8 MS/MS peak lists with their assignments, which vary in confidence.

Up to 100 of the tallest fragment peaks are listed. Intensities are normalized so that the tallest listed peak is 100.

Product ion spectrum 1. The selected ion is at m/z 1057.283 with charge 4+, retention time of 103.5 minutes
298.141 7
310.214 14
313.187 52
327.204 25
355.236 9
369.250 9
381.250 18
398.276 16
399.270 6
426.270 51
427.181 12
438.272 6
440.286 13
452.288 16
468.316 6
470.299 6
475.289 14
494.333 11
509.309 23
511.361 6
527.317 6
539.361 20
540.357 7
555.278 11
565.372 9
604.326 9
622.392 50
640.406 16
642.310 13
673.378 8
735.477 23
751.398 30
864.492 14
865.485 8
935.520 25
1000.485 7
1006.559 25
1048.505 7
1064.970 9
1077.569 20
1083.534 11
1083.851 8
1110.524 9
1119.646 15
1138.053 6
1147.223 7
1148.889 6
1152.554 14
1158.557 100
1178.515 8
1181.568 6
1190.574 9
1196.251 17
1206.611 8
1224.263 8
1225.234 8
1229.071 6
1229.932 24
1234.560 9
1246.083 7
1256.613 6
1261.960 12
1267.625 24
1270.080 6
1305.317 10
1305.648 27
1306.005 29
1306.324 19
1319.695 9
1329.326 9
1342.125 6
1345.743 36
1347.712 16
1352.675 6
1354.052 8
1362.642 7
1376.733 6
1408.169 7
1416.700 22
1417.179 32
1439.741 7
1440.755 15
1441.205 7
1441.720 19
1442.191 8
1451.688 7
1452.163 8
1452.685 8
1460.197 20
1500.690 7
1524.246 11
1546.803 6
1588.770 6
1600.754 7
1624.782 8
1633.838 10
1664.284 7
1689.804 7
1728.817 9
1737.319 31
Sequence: not identified
Observed mass: 4225.103 Da

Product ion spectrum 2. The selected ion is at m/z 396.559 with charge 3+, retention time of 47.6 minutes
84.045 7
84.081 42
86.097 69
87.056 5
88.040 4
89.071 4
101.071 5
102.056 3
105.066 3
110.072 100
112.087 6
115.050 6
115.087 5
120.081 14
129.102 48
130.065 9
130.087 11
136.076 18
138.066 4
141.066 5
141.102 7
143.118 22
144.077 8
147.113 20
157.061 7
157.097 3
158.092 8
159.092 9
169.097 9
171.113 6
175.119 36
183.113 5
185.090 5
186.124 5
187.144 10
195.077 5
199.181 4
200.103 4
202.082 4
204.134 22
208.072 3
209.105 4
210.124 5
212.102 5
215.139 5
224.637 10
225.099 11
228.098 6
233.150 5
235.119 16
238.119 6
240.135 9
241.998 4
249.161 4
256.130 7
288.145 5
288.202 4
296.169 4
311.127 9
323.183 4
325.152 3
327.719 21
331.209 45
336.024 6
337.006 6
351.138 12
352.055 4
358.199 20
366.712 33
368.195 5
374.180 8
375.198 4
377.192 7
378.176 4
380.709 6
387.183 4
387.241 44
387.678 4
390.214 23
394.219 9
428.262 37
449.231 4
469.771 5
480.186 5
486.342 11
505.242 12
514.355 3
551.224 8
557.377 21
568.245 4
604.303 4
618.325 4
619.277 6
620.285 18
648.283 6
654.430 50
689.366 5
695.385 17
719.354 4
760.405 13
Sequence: KGHAVGD(-h2o)IPGVR (probable)
Protein match: Small ribosomal subunit protein uS12 (RPS23, P62266)
Location: 108-119
Protein's organism: Homo sapiens
Observed mass: 1186.655 Da
Explained peaks:
- immonium K-NH3, 84.08
- immonium L/I, 86.10
- immonium H, 110.07
- immonium R-NH3, 112.09
- y1-NH3, 158.09
- b2-NH3, 169.10
- y1, 175.12
- b2, 186.12
- b3, 323.18
- internal-AVGD(-h2o), 325.15
- y3, 331.21
- b4-NH3, 377.19
- b8²⁺, 380.71
- b4, 394.22
- y4, 428.26
- b10-NH3²⁺, 449.23
- y7, 695.39
- b8, 760.41

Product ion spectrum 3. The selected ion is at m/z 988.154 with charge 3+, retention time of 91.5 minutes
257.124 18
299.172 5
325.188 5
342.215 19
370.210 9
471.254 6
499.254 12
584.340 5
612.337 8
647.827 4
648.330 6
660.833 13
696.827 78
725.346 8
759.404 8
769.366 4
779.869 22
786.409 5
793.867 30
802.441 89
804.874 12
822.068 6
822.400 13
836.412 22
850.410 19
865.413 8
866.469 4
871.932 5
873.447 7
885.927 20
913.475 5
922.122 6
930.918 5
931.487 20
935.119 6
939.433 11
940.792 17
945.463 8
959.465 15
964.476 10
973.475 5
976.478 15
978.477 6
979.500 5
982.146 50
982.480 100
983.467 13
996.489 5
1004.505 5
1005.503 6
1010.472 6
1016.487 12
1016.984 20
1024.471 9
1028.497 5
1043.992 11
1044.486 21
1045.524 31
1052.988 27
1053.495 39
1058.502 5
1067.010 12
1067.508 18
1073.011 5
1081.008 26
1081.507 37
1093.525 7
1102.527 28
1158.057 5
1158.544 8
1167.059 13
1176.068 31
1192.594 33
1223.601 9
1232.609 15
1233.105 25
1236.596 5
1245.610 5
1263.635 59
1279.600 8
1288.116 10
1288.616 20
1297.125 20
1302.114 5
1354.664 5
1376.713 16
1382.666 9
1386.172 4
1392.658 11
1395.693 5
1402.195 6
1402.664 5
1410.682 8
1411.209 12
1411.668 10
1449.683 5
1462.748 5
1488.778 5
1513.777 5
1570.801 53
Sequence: AAGGIELFVGGIGPDGHIAFNEPGSSLVSR with a calcium ion in place of two protons (+37.947 Da) (unlocalised) (probable)
Protein match: Glucosamine-6-phosphate deaminase 1 (GNPDA1, P46926)
Location: 127-156
Protein's organism: Homo sapiens
Observed mass: 2961.440 Da
Explained peaks:
- b4, 257.12
- internal-AGGI, 299.17
- internal-GIGP, 325.19
- a5, 342.22
- b5, 370.21
- a6, 471.25
- b6, 499.25
- a7, 584.34
- b7, 612.34
- b8, 759.40
- b17²⁺, 793.87
- y8, 802.44
- b18²⁺, 850.41
- b19²⁺, 885.93
- y9-H2O, 913.48
- y18-NH3²⁺, 930.92
- y9, 931.49
- y18²⁺, 939.43
- y28³⁺, 940.79
- b20²⁺, 959.47
- y29³⁺, 964.48
- parent-H2O³⁺, 982.15
- parent-NH3³⁺, 982.48
- b21²⁺, 1016.49
- b21²⁺ isotope, 1016.98
- y20²⁺, 1024.47
- y10-NH3, 1028.50
- y21-H2O²⁺, 1043.99
- y21-NH3²⁺, 1044.49
- y10, 1045.52
- y21²⁺, 1052.99
- y21²⁺ isotope, 1053.50
- b22²⁺, 1081.01
- b22²⁺ isotope, 1081.51
- y22-H2O²⁺, 1093.53
- y22²⁺, 1102.53
- b24²⁺, 1158.06
- y23-H2O²⁺, 1167.06
- y23²⁺, 1176.07
- y11, 1192.59
- y24-H2O²⁺, 1223.60
- y24²⁺, 1232.61
- y24²⁺ isotope, 1233.11
- y12-H2O, 1245.61
- y12, 1263.64
- y25-H2O²⁺, 1288.12
- y25-NH3²⁺, 1288.62
- y25²⁺, 1297.13
- y13, 1376.71
- b29-NH3²⁺, 1386.17
- b15, 1392.66
- y28-NH3²⁺, 1402.20
- y28²⁺, 1410.68
- b16, 1449.68
- y14, 1513.78
- y15, 1570.80

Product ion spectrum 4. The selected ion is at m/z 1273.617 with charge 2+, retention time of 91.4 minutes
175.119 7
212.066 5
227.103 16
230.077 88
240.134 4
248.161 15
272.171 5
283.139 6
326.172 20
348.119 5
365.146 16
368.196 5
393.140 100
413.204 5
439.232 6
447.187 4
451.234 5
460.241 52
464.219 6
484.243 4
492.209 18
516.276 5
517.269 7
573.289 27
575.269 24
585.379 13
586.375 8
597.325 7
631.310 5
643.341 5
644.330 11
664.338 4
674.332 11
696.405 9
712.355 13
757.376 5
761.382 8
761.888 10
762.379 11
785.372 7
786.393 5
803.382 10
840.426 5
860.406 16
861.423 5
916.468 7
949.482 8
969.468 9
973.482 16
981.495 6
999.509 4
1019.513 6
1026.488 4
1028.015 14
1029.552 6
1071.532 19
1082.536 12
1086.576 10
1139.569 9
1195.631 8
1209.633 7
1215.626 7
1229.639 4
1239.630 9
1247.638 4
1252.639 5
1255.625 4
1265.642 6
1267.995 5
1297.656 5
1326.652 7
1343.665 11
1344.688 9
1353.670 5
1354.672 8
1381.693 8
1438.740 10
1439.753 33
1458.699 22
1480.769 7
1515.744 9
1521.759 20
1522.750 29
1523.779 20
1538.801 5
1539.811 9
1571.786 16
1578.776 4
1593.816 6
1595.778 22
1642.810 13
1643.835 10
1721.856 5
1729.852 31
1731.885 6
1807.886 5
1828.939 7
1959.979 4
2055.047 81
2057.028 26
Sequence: DNYVPEVSALDQE(cam)IIEVDPDTK (outside chance); else DNYVPEVSALDQEIIE(cam)VDPDTK (outside chance)
The peaks do not settle the modification site.
Observed mass: 2545.219 Da
Explained peaks under the best match:
- b2-H2O, 212.07
- internal-PE, 227.10
- b2, 230.08
- y2, 248.16
- internal-VPE, 326.17
- a3, 365.15
- b3, 393.14
- internal-PEVS, 413.20
- y4, 460.24
- internal-PEVSA, 484.24
- b4, 492.21
- y5, 575.27
- internal-PEVSAL, 597.33
- y6, 674.33
- y7-H2O, 785.37
- y13²⁺, 786.39
- y7, 803.38
- y8, 916.47
- y18-NH3²⁺, 1019.51
- y18²⁺, 1028.02
- y9, 1029.55
- y10, 1215.63
- y11-NH3, 1326.65
- y11, 1343.67
- y12, 1458.70
- y13, 1571.79
- y14, 1642.81
- y15, 1729.85
- y16, 1828.94
- y18, 2055.05

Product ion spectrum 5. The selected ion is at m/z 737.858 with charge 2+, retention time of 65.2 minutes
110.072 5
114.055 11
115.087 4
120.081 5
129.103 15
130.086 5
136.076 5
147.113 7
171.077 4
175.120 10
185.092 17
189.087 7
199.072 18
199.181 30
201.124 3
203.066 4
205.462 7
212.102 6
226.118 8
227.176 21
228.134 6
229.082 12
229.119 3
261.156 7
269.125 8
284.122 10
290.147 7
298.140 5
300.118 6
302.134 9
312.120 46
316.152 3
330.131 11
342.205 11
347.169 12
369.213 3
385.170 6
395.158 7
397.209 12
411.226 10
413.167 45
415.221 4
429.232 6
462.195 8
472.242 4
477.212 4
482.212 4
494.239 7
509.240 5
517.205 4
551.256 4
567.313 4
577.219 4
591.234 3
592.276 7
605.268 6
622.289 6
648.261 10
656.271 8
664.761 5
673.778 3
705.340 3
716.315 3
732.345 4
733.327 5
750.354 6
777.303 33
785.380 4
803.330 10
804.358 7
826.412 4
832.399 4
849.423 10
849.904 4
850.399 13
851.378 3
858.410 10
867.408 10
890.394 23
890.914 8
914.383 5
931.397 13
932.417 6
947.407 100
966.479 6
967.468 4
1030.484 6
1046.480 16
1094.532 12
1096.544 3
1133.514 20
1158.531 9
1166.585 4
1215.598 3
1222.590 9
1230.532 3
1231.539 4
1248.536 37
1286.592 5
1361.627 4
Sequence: ILDSVGIEADDD(cam)R (uncertain); else ILDSVGIEADD(cam)DR (outside chance)
The peaks do not settle the modification site.
Observed mass: 1473.701 Da
Explained peaks under the best match:
- y1, 175.12
- a2, 199.18
- b2, 227.18
- internal-LDS-H2O, 298.14
- internal-DSV, 302.13
- internal-LDS, 316.15
- b3, 342.21
- y2, 347.17
- b4-H2O, 411.23
- internal-LDSV, 415.22
- b4, 429.23
- y3, 462.20
- b6-H2O, 567.31
- y4, 577.22
- y5, 648.26
- y6, 777.30
- y7, 890.39
- y8, 947.41
- y9, 1046.48
- y10, 1133.51
- y11-H2O, 1230.53
- y11-H2O isotope, 1231.54
- y11, 1248.54
- y12, 1361.63

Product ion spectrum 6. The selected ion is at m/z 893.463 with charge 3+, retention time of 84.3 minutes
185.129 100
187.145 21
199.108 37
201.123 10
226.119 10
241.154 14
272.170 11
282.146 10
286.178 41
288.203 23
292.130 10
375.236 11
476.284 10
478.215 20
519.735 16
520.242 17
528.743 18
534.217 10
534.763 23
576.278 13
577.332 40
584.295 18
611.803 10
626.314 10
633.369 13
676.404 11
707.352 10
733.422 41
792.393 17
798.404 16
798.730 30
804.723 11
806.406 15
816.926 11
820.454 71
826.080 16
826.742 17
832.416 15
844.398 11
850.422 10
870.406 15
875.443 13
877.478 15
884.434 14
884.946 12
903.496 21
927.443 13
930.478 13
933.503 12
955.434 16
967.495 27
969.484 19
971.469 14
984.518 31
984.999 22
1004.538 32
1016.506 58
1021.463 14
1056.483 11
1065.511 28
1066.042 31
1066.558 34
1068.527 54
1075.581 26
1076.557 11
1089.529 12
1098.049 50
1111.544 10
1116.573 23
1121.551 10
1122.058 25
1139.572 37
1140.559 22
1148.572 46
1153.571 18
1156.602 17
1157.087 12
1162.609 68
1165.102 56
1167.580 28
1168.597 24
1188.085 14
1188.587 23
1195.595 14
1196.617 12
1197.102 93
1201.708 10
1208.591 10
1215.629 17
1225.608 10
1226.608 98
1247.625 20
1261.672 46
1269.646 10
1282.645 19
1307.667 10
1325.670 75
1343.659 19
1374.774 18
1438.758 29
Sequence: LATPTYGDLNH(cam)LVSATM(ox)SGVTTSLR (probable)
Protein match: Tubulin beta-3 chain (TUBB3, Q13509)
Location: 217-241
Protein's organism: Homo sapiens
Observed mass: 2677.367 Da
Explained peaks:
- b2, 185.13
- internal-TP, 199.11
- internal-VT, 201.12
- b3, 286.18
- y2, 288.20
- y3, 375.24
- y4, 476.28
- internal-PTYGD, 534.22
- y10²⁺, 534.76
- y5, 577.33
- b11-H2O²⁺, 611.80
- y6, 676.40
- y7, 733.42
- y22³⁺, 798.40
- y15²⁺, 816.93
- y8, 820.45
- y9-CH4SO, 903.50
- y17²⁺, 930.48
- y9, 967.50
- y19-CH4SO²⁺, 984.52
- y10-CH4SO, 1004.54
- y19²⁺, 1016.51
- y20-CH4SO²⁺, 1066.04
- y10, 1068.53
- y11-CH4SO, 1075.58
- y20-NH3²⁺, 1089.53
- y20²⁺, 1098.05
- y21-CH4SO²⁺, 1116.57
- y11-H2O, 1121.55
- y11, 1139.57
- y21²⁺, 1148.57
- y12-CH4SO, 1162.61
- y22-CH4SO²⁺, 1165.10
- y22-H2O²⁺, 1188.09
- y22-NH3²⁺, 1188.59
- y22²⁺, 1197.10
- y12-H2O, 1208.59
- y12, 1226.61
- y23²⁺, 1247.63
- y13-CH4SO, 1261.67
- y13-H2O, 1307.67
- y13, 1325.67
- y14, 1438.76

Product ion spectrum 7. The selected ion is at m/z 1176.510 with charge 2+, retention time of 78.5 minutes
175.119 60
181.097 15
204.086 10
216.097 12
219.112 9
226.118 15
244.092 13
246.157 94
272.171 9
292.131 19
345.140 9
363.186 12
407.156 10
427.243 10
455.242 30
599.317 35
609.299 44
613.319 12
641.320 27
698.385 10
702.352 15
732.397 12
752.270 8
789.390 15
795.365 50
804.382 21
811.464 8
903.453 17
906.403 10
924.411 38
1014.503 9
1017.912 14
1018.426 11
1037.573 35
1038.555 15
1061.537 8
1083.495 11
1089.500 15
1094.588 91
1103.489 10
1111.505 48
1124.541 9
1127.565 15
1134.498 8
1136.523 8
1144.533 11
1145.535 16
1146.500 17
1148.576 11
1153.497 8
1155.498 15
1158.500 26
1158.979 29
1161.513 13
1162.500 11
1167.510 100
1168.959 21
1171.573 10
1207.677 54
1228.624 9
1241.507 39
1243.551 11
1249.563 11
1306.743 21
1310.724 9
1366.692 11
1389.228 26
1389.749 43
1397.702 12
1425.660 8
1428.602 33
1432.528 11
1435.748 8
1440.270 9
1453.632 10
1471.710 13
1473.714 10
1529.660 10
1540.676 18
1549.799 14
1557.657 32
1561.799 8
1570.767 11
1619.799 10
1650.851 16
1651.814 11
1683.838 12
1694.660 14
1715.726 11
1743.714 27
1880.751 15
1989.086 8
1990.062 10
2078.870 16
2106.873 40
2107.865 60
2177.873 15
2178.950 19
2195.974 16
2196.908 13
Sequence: AFVHWYVGEGMEEGEFSEAR with a sodium ion in place of a proton (+21.982 Da) (unlocalised) (probable)
Observed mass: 2351.005 Da
Explained peaks:
- y1, 175.12
- b2, 219.11
- y2, 246.16
- a4, 427.24
- b4, 455.24
- y5, 609.30
- b5, 641.32
- y7, 795.37
- b6, 804.38
- b7, 903.45
- y8-H2O, 906.40
- y8, 924.41
- y17²⁺, 1017.91
- b9, 1111.51
- parent-H2O²⁺, 1167.51
- y11, 1241.51
- b12, 1428.60
- y13-NH3, 1432.53
- a13, 1529.66
- b13, 1557.66
- y15-NH3, 1694.66
- a15, 1715.73
- b15, 1743.71
- y16-NH3, 1880.75
- a18, 2078.87
- b18, 2106.87
- b18 isotope, 2107.87
- b19, 2177.87

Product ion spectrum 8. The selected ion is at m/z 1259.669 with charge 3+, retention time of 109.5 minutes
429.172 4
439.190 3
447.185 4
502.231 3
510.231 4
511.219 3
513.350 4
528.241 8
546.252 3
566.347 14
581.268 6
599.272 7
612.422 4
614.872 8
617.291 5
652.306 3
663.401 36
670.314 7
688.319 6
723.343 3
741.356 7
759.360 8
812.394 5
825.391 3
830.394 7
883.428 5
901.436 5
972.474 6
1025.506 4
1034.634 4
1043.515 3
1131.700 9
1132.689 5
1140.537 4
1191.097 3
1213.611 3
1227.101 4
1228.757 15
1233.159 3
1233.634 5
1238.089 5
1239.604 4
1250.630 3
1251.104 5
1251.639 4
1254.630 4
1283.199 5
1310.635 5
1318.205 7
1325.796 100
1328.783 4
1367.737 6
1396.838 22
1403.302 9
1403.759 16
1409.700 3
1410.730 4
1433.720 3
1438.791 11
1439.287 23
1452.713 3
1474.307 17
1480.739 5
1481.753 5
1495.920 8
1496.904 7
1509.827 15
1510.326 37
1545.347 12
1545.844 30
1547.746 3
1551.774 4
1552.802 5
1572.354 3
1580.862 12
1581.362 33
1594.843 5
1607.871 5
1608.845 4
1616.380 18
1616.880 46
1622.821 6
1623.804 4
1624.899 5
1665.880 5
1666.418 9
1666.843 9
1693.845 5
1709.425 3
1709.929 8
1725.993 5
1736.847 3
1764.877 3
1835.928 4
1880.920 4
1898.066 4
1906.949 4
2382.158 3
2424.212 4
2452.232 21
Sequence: GSSGASVAAAAAAAVAVVESMVTATEVAPPPPPVEVPIRK with a sodium ion in place of a proton (+21.982 Da) (unlocalised) (probable)
Protein match: Chromodomain-helicase-DNA-binding protein 4 (CHD4, Q14839)
Location: 220-259
Protein's organism: Homo sapiens
Observed mass: 3775.985 Da
Explained peaks:
- b6-H2O, 429.17
- b6, 447.19
- y4, 513.35
- b7-H2O, 528.24
- b7, 546.25
- y10²⁺, 566.35
- b8-H2O, 599.27
- y5, 612.42
- y11²⁺, 614.87
- b8, 617.29
- y12²⁺, 663.40
- b9-H2O, 670.31
- b9, 688.32
- b10-H2O, 741.36
- b10, 759.36
- b11-H2O, 812.39
- b11, 830.39
- b12-H2O, 883.43
- b12, 901.44
- b13, 972.47
- b14-H2O, 1025.51
- y9, 1034.63
- b14, 1043.52
- y10, 1131.70
- b16, 1213.61
- y11, 1228.76
- y23²⁺, 1233.16
- y25²⁺, 1318.21
- y12, 1325.80
- y26²⁺, 1367.74
- y13, 1396.84
- y28²⁺, 1438.79
- y28²⁺ isotope, 1439.29
- y29²⁺, 1474.31
- y14, 1495.92
- y30²⁺, 1509.83
- y30²⁺ isotope, 1510.33
- y31²⁺, 1545.35
- y31²⁺ isotope, 1545.84
- y32-NH3²⁺, 1572.35
- y32²⁺, 1580.86
- y32²⁺ isotope, 1581.36
- y33-NH3²⁺, 1607.87
- y33²⁺, 1616.38
- y33²⁺ isotope, 1616.88
- y34²⁺, 1665.88
- y35²⁺, 1709.43
- y35²⁺ isotope, 1709.93
- y16, 1725.99
- y18, 1898.07
- a28, 2424.21
- b28, 2452.23

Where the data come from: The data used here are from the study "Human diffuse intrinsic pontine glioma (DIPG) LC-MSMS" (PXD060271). Organism of origin: Homo sapiens. Enzyme used for proteolysis: trypsin. Precursors were fragmented using HCD; instrument: Q Exactive HF.